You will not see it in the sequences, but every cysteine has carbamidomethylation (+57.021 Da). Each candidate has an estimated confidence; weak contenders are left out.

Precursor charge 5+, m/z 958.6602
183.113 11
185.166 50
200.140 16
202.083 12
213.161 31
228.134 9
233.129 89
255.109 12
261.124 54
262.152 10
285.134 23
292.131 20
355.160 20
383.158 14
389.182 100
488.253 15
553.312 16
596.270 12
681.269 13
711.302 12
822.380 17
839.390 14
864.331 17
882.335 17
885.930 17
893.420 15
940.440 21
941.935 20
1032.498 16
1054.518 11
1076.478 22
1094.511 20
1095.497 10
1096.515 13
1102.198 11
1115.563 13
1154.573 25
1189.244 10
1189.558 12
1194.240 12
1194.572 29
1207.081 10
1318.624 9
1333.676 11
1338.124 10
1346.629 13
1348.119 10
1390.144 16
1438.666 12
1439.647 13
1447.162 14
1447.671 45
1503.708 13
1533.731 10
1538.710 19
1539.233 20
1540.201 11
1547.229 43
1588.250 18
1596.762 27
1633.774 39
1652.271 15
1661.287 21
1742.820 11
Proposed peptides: no confident match

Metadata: Protease: trypsin. Precursors were fragmented using HCD; instrument: Q Exactive.